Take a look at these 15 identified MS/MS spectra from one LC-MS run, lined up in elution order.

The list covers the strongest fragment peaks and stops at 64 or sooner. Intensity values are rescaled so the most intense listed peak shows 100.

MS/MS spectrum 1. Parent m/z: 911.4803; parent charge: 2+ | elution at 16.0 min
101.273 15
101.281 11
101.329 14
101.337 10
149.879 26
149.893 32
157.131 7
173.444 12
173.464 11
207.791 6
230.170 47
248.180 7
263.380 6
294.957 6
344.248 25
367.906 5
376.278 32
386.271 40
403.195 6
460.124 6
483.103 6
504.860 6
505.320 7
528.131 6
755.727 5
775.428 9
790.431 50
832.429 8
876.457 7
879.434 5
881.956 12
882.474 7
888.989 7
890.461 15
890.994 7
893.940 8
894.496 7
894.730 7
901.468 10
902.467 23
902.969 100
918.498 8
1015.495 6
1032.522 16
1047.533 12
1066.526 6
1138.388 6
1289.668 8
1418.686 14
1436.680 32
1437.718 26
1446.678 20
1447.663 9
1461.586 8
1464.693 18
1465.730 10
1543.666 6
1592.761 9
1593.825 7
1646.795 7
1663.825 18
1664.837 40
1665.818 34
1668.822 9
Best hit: (+229.16)-RPYEEQPGMEK(+229.16)
Posterior probability: 99%
Other possibilities: -
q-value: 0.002
Measured neutral mass: 1820.946 Da
Ions assigned: y1 at 376.278 | y2 at 505.320 | y5 at 790.431 | y6 at 918.498 | y7 at 1047.533 | y10 at 1436.680 | b1 at 386.271 | b4 at 775.428 | b6 at 1032.522 | b10 at 1446.678 | y6-17 at 901.468 | y10-18 at 1418.686 | b6-17 at 1015.495 | prec-18^2 at 902.467 | prec-17^2 at 902.969 | intact tag at 230.170

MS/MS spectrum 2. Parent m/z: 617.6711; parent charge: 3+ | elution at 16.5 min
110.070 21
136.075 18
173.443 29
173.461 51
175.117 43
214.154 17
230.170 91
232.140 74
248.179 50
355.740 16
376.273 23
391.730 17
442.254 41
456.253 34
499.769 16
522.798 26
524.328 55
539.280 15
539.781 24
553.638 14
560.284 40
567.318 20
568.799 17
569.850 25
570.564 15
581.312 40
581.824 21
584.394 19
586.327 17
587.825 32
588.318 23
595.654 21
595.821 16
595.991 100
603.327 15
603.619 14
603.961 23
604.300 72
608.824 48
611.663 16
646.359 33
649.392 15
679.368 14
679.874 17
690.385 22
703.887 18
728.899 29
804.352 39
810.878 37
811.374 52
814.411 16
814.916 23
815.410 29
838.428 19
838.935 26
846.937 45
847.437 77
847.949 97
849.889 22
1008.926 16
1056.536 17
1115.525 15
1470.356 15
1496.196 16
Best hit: (+229.16)-SQDEDK(+229.16)PVVYGR
Posterior probability: 99%
Other possibilities: -
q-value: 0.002
Measured neutral mass: 1849.991 Da
Ions assigned: y1 at 175.117 | y2 at 232.140 | y6 at 690.385 | y7^2 at 524.328 | y9^2 at 646.359 | y10^2 at 703.887 | b3 at 560.284 | b5 at 804.352 | b6^2 at 581.312 | b8^2 at 679.368 | b9^2 at 728.899 | b11^2 at 838.935 | prec-18^3 at 611.663 | imm(Y) at 136.075 | intact tag at 230.170 | b8^2 M+1 at 679.874

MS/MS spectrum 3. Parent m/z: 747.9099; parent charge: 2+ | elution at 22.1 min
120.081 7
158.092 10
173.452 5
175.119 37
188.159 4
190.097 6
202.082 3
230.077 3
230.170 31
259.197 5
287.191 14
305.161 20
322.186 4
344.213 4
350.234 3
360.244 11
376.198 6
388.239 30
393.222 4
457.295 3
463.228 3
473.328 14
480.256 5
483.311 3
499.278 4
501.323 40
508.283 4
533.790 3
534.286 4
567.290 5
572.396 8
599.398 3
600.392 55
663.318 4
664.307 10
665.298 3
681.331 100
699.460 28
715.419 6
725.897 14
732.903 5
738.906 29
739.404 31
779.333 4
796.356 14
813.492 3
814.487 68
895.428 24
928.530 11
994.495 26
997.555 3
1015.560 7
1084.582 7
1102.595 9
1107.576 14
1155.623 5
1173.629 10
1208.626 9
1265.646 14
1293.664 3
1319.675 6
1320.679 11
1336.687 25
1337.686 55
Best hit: (+229.16)-GTIVVDNSSAFR
Posterior probability: 99%
Other possibilities: -
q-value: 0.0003
Measured neutral mass: 1493.805 Da
Ions assigned: y1 at 175.119 | y2 at 322.186 | y3 at 393.222 | y4 at 480.256 | y5 at 567.290 | y6 at 681.331 | y7 at 796.356 | y8 at 895.428 | y9 at 994.495 | y10 at 1107.576 | y11 at 1208.626 | b1 at 287.191 | b2 at 388.239 | b3 at 501.323 | b4 at 600.392 | b5 at 699.460 | b6 at 814.487 | b7 at 928.530 | b8 at 1015.560 | b9 at 1102.595 | b10 at 1173.629 | y1-17 at 158.092 | y2-17 at 305.161 | y3-17 at 376.198 | y4-17 at 463.228 | y6-18 at 663.318 | y6-17 at 664.307 | y7-17 at 779.333 | b3-18 at 483.311 | b8-18 at 997.555 | b9-18 at 1084.582 | b10-18 at 1155.623 | a1 at 259.197 | a2 at 360.244 | a3 at 473.328 | a4 at 572.396 | prec-18^2 at 738.906 | int NS at 202.082 | int DN at 230.077 | imm(F) at 120.081 | intact tag at 230.170 | prec-18^2 M+1 at 739.404

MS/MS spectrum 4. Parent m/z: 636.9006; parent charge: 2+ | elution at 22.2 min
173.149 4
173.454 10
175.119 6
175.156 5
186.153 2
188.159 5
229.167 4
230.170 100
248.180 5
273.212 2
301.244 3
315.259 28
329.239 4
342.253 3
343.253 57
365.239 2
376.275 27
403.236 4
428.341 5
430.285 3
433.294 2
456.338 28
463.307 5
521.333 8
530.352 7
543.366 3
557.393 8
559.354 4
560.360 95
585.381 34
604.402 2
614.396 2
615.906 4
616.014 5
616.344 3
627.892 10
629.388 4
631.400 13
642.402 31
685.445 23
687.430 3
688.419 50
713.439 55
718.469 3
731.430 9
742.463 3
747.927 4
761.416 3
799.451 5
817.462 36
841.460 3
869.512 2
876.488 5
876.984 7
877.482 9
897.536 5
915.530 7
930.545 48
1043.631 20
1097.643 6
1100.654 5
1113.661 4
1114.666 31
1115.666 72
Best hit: (+229.16)-LLEGAPSK(+229.16)
Posterior probability: 99%
Other possibilities: -
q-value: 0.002
Species: Arabidopsis thaliana
Measured neutral mass: 1271.787 Da
Ions assigned: y1 at 376.275 | y2 at 463.307 | y3 at 560.360 | y4 at 631.400 | y5 at 688.419 | y6 at 817.462 | y7 at 930.545 | b1 at 343.253 | b2 at 456.338 | b3 at 585.381 | b4 at 642.402 | b5 at 713.439 | y6-18 at 799.451 | a1 at 315.259 | a2 at 428.341 | a5 at 685.445 | prec-18^2 at 627.892 | intact tag at 230.170

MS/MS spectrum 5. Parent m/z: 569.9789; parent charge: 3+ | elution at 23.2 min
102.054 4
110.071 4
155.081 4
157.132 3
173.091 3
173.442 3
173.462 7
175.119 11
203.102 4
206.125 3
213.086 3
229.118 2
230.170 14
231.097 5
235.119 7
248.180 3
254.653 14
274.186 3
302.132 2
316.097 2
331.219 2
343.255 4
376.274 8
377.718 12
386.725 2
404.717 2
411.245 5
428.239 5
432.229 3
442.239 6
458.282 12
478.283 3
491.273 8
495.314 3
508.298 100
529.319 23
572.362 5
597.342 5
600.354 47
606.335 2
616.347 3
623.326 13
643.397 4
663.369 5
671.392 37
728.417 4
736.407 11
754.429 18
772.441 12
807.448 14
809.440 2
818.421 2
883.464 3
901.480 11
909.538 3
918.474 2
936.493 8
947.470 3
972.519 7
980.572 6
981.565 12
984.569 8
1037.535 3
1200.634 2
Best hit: (+229.16)-IDAAATEALDPHVR
Posterior probability: 99%
Other possibilities: -
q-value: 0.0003
Measured neutral mass: 1706.915 Da
Ions assigned: y1 at 175.119 | y2 at 274.186 | y3 at 411.245 | y3^2 at 206.125 | y4 at 508.298 | y4^2 at 254.653 | y5 at 623.326 | y6 at 736.407 | y7 at 807.448 | y8 at 936.493 | y9 at 1037.535 | b1 at 343.255 | b2 at 458.282 | b3 at 529.319 | b4 at 600.354 | b5 at 671.392 | b6 at 772.441 | b7 at 901.480 | b8 at 972.519 | b10 at 1200.634 | y4-17 at 491.273 | y8-18 at 918.474 | b6-18 at 754.429 | b7-18 at 883.464 | a4 at 572.362 | a5 at 643.397 | int AT-18 at 155.081 | int AT at 173.091 | int TE-28 at 203.102 | int DP at 213.086 | int LD at 229.118 | int TE at 231.097 | int PH at 235.119 | int ATE at 302.132 | imm(E) at 102.054 | imm(H) at 110.071 | intact tag at 230.170

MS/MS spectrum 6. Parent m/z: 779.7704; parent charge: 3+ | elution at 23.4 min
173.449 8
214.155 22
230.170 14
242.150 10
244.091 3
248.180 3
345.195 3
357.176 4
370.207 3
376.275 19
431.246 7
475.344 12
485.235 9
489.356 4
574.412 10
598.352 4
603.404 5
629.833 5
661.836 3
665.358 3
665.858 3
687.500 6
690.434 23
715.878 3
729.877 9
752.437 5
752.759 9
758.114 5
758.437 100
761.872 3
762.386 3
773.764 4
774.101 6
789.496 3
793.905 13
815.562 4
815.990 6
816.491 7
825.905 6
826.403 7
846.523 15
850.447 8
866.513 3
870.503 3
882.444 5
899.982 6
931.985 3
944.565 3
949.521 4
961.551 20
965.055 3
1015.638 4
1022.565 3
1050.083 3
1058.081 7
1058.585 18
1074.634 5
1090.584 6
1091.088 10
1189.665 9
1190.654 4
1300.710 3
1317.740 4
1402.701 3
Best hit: (+229.16)-DNM(+15.99)TK(+229.16)EEAEQLVVK(+229.16)
Posterior probability: 99%
Other possibilities: -
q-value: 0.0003
Measured neutral mass: 2336.289 Da
Ions assigned: y1 at 376.275 | y2 at 475.344 | y3 at 574.412 | y4 at 687.500 | y5 at 815.562 | y7 at 1015.638 | y10^2 at 815.990 | y11^2 at 866.513 | b1 at 345.195 | b7^2 at 661.836 | b9^2 at 761.872 | b10^2 at 825.905 | b11^2 at 882.444 | b12^2 at 931.985 | a2 at 431.246 | prec-64^3 at 758.437 | prec-18^3 at 773.764 | prec-17^3 at 774.101 | intact tag at 230.170 | y10^2 M+1 at 816.491 | b10^2 M+1 at 826.403

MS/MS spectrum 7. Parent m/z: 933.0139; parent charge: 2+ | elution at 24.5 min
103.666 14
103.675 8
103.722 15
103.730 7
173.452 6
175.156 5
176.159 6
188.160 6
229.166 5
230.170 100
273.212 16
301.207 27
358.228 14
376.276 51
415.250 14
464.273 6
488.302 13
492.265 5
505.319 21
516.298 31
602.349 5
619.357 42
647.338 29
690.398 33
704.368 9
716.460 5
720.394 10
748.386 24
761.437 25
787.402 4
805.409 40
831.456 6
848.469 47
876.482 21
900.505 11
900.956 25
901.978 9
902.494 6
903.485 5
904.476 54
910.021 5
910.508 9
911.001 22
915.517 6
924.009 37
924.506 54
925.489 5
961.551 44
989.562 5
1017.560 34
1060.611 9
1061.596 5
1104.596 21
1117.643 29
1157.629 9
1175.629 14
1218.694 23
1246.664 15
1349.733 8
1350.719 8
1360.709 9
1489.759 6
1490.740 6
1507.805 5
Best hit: (+229.16)-AGGTMTGVLSAANEK(+229.16)
Posterior probability: 99%
Other possibilities: -
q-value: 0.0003
Measured neutral mass: 1864.013 Da
Ions assigned: y1 at 376.276 | y2 at 505.319 | y3 at 619.357 | y4 at 690.398 | y5 at 761.437 | y6 at 848.469 | y7 at 961.551 | y8 at 1060.611 | y9 at 1117.643 | y10 at 1218.694 | y11 at 1349.733 | y13 at 1507.805 | b1 at 301.207 | b2 at 358.228 | b3 at 415.250 | b4 at 516.298 | b5 at 647.338 | b6 at 748.386 | b7 at 805.409 | b8 at 904.476 | b9 at 1017.560 | b10 at 1104.596 | b11 at 1175.629 | b12 at 1246.664 | b13 at 1360.709 | b14 at 1489.759 | b7-18 at 787.402 | b11-18 at 1157.629 | a1 at 273.212 | a4 at 488.302 | a6 at 720.394 | a8 at 876.482 | a9 at 989.562 | prec-18^2 at 924.009 | prec-17^2 at 924.506 | intact tag at 230.170

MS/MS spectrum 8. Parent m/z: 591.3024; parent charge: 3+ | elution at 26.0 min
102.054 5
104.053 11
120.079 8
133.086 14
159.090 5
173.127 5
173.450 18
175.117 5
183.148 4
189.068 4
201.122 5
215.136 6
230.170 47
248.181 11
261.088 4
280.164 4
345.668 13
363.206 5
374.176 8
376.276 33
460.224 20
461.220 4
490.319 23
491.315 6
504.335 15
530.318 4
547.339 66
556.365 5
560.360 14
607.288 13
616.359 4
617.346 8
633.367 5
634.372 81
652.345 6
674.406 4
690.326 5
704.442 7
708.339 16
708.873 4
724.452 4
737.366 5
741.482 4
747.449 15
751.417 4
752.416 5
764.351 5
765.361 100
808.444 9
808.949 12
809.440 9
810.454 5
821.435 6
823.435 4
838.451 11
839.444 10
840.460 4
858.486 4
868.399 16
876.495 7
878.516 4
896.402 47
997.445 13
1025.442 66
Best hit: (+229.16)-DDFTGMELSGNK(+229.16)
Posterior probability: 99%
Other possibilities: -
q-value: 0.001
Measured neutral mass: 1770.885 Da
Ions assigned: y1 at 376.276 | y2 at 490.319 | y3 at 547.339 | y4 at 634.372 | y5 at 747.449 | y6 at 876.495 | b2 at 460.224 | b3 at 607.288 | b4 at 708.339 | b5 at 765.361 | b6 at 896.402 | b7 at 1025.442 | y3-17 at 530.318 | y4-18 at 616.359 | y4-17 at 617.346 | y6-18 at 858.486 | b4-18 at 690.326 | a5 at 737.366 | a7 at 997.445 | int LS-28 at 173.127 | int GM at 189.068 | int LS at 201.122 | int ME at 261.088 | int MEL at 374.176 | imm(E) at 102.054 | imm(M) at 104.053 | imm(F) at 120.079 | intact tag at 230.170

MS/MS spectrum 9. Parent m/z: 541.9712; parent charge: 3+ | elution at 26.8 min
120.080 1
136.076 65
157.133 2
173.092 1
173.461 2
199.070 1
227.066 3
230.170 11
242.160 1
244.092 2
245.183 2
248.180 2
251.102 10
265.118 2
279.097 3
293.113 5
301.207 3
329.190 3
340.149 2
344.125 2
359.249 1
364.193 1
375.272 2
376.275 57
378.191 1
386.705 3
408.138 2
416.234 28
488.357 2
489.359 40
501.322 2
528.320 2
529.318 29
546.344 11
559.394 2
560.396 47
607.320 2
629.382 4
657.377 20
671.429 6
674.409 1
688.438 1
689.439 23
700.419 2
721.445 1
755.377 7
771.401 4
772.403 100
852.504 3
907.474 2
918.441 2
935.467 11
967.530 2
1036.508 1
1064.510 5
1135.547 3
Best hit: (+229.16)-ADLQDYEALK(+229.16)
Posterior probability: 99%
Other possibilities: -
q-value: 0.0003
Measured neutral mass: 1622.892 Da
Ions assigned: y1 at 376.275 | y2 at 489.359 | y2^2 at 245.183 | y3 at 560.396 | y4 at 689.439 | y5 at 852.504 | y6 at 967.530 | b1 at 301.207 | b2 at 416.234 | b3 at 529.318 | b4 at 657.377 | b5 at 772.403 | b6 at 935.467 | b7 at 1064.510 | b8 at 1135.547 | y1-17 at 359.249 | y4-18 at 671.429 | b5-17 at 755.377 | b6-17 at 918.441 | a3 at 501.322 | a4 at 629.382 | a6 at 907.474 | a7 at 1036.508 | int QD at 244.092 | int DY-28 at 251.102 | int YE-28 at 265.118 | int DY at 279.097 | int YE at 293.113 | int DYE at 408.138 | imm(Y) at 136.076 | intact tag at 230.170

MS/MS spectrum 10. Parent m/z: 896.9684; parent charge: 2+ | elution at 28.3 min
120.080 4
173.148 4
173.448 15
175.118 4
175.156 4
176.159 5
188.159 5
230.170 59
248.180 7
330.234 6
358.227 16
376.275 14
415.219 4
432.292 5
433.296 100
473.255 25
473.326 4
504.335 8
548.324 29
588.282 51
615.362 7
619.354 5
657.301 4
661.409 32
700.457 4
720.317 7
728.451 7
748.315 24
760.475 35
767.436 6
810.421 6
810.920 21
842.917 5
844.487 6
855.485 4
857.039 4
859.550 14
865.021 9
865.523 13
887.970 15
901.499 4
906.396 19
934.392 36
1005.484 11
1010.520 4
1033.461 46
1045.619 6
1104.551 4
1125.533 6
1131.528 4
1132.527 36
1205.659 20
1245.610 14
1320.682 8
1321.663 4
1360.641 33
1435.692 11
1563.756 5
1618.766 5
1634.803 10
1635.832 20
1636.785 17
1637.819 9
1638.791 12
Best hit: (+229.16)-QDDC(+57.02)WVVIDGK(+229.16)
Posterior probability: 99%
Other possibilities: -
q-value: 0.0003
Measured neutral mass: 1791.922 Da
Ions assigned: y1 at 376.275 | y2 at 433.296 | y3 at 548.324 | y4 at 661.409 | y5 at 760.475 | y6 at 859.550 | y7 at 1045.619 | y8 at 1205.659 | y9 at 1320.682 | b1 at 358.227 | b2 at 473.255 | b3 at 588.282 | b4 at 748.315 | b5 at 934.392 | b6 at 1033.461 | b7 at 1132.527 | b8 at 1245.610 | b9 at 1360.641 | a1 at 330.234 | a4 at 720.317 | a5 at 906.396 | prec-18^2 at 887.970 | intact tag at 230.170

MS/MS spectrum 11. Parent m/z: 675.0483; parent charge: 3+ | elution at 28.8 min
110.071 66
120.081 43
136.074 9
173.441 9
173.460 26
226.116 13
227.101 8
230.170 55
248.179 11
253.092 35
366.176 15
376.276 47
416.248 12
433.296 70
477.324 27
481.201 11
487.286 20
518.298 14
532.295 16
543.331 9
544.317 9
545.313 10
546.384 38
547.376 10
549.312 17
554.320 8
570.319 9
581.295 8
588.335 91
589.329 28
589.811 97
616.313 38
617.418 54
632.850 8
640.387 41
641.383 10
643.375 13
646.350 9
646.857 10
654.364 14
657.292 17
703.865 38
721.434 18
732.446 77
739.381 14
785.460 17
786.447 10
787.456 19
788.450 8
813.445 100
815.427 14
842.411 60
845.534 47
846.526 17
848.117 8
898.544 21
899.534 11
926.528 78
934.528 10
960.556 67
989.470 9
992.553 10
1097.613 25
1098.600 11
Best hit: (+229.16)-WATPQLHDIDALGK(+229.16)
Posterior probability: 99%
Other possibilities: -
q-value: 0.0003
Measured neutral mass: 2022.123 Da
Ions assigned: y1 at 376.276 | y2 at 433.296 | y3 at 546.384 | y4 at 617.418 | y5 at 732.446 | y6 at 845.534 | y7 at 960.556 | y8 at 1097.613 | y8^2 at 549.312 | b1 at 416.248 | b2 at 487.286 | b3 at 588.335 | b5 at 813.445 | b6 at 926.528 | b7^2 at 532.295 | b8^2 at 589.811 | b9^2 at 646.350 | b10^2 at 703.865 | b11^2 at 739.381 | b3-18 at 570.319 | b8-17^2 at 581.295 | b13-18^2 at 815.427 | int PQ at 226.116 | int HD at 253.092 | int LHD at 366.176 | int HDID at 481.201 | imm(H) at 110.071 | intact tag at 230.170 | b9^2 M+1 at 646.857

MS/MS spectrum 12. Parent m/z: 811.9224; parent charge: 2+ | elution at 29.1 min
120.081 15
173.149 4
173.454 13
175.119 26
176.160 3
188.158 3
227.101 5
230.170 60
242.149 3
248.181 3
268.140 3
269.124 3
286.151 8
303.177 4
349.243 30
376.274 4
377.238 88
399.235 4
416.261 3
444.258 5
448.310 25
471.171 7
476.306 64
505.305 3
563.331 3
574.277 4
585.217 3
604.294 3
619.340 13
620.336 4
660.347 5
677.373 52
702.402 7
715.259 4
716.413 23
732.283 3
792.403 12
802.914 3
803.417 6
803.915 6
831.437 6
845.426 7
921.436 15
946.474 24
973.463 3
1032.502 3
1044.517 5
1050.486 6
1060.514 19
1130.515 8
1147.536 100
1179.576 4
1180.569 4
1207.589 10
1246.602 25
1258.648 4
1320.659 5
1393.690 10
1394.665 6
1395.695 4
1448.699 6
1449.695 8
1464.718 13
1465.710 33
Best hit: (+229.16)-FVPEEDNFLQR
Posterior probability: 99%
Other possibilities: -
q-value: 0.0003
Measured neutral mass: 1621.830 Da
Ions assigned: y1 at 175.119 | y2 at 303.177 | y3 at 416.261 | y4 at 563.331 | y5 at 677.373 | y6 at 792.403 | y7 at 921.436 | y8 at 1050.486 | y9 at 1147.536 | y9^2 at 574.277 | y10 at 1246.602 | b1 at 377.238 | b2 at 476.306 | b4 at 702.402 | b5 at 831.437 | b6 at 946.474 | b7 at 1060.514 | b8 at 1207.589 | b9 at 1320.659 | y2-17 at 286.151 | y3-17 at 399.235 | y5-17 at 660.347 | y9-17 at 1130.515 | a1 at 349.243 | a2 at 448.310 | prec-18^2 at 802.914 | prec-17^2 at 803.417 | int PE at 227.101 | int LQ at 242.149 | int PEED at 471.171 | int PEEDN at 585.217 | int PEEDNF at 732.283 | imm(F) at 120.081 | intact tag at 230.170 | prec-17^2 M+1 at 803.915

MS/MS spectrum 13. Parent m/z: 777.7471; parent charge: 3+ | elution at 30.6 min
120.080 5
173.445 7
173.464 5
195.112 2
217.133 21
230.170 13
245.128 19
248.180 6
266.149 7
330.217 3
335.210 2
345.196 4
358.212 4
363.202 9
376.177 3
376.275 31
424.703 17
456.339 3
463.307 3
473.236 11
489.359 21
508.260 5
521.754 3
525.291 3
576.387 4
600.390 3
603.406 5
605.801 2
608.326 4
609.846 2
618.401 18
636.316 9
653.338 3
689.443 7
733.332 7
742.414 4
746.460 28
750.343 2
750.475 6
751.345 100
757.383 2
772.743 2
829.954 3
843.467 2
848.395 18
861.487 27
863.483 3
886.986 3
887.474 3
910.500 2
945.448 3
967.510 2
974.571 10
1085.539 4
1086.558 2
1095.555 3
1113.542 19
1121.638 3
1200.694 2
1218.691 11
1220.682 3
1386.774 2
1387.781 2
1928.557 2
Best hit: (+229.16)-DYQDPPPAPFIDGAELK(+229.16)
Posterior probability: 99%
Other possibilities: -
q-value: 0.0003
Measured neutral mass: 2330.219 Da
Ions assigned: y1 at 376.275 | y2 at 489.359 | y3 at 618.401 | y4 at 689.443 | y5 at 746.460 | y6 at 861.487 | y7 at 974.571 | y8 at 1121.638 | y9 at 1218.691 | y9^2 at 609.846 | y11 at 1386.774 | y12^2 at 742.414 | b1 at 345.196 | b2 at 508.260 | b3 at 636.316 | b4 at 751.345 | b5 at 848.395 | b6 at 945.448 | b8 at 1113.542 | y3-18 at 600.390 | b4-18 at 733.332 | a3 at 608.326 | a8 at 1085.539 | int PP at 195.112 | int PF-28 at 217.133 | int PF at 245.128 | int PPA at 266.149 | int PFI at 358.212 | int PPPA at 363.202 | int PFID at 473.236 | imm(F) at 120.080 | intact tag at 230.170 | y11 M+1 at 1387.781

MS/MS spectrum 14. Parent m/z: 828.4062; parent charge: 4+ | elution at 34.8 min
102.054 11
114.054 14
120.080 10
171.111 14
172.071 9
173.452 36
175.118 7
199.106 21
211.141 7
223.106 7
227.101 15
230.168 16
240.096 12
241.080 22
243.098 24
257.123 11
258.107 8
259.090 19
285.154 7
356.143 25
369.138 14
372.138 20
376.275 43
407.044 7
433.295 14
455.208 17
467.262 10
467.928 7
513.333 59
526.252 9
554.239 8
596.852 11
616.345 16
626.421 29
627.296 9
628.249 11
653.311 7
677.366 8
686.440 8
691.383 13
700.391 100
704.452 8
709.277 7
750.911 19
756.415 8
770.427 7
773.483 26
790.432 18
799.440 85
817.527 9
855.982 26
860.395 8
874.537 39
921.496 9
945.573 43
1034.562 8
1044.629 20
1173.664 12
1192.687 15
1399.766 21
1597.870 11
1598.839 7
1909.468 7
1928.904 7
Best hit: (+42.01)-AEEQQNSDQSNGGNVIPTPEEVATFLHK(+229.16)
Posterior probability: 99%
Other possibilities: -
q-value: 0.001
Measured neutral mass: 3309.596 Da
Ions assigned: y1 at 376.275 | y2 at 513.333 | y3 at 626.421 | y4 at 773.483 | y5 at 874.537 | y6 at 945.573 | y7 at 1044.629 | y8 at 1173.664 | y10 at 1399.766 | y10^2 at 700.391 | y10^3 at 467.262 | y11^2 at 750.911 | y12 at 1597.870 | y12^2 at 799.440 | y13^2 at 855.982 | b1 at 114.054 | b2 at 243.098 | b3 at 372.138 | b5 at 628.249 | y10-18^2 at 691.383 | y12-18^2 at 790.432 | int VA at 171.111 | int NG at 172.071 | int PT at 199.106 | int IP at 211.141 | int PE at 227.101 | int EQ-18 at 240.096 | int EE-18 at 241.080 | int QQ at 257.123 | int EQ at 258.107 | int EE at 259.090 | int PEE at 356.143 | int PEEV at 455.208 | int PEEVA at 526.252 | int PEEVAT at 627.296 | int PTPEEV at 653.311 | imm(E) at 102.054 | imm(F) at 120.080 | intact tag at 230.168

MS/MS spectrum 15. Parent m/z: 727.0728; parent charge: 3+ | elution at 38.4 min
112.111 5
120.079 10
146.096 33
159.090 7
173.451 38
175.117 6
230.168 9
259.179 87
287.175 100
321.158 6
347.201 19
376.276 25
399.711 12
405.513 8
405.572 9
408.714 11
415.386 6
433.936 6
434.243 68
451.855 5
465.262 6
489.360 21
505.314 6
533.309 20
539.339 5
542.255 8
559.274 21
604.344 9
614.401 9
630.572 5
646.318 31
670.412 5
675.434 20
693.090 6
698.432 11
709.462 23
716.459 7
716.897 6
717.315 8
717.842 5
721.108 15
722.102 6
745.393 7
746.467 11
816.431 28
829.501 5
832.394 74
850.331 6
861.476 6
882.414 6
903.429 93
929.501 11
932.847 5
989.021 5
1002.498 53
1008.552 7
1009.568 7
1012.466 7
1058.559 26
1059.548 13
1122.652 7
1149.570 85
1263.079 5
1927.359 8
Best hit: (+229.16)-TSPETALEIFDAWIK(+229.16)
Posterior probability: 90%
Other possibilities: -
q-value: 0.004
Species: Arabidopsis thaliana
Measured neutral mass: 2178.197 Da
Ions assigned: y1 at 376.276 | y2 at 489.360 | y3 at 675.434 | y4 at 746.467 | b5 at 745.393 | b6 at 816.431 | b7 at 929.501 | b8 at 1058.559 | imm(F) at 120.079 | imm(W) at 159.090 | intact tag at 230.168

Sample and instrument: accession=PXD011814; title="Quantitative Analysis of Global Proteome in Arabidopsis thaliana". Source species: Arabidopsis thaliana. Liquid nitrogen grinding, urea lysis, TCA precipitation, trypsin digestion, TMT 6-plex labelling, high pH RP-HPLC into 18 fractions, nanoLC-MS/MS on Q Exactive with EASY-nLC 1000. The sample: material: seedling. The proteins underwent trypsin digestion. Acquisition: HCD on Q Exactive.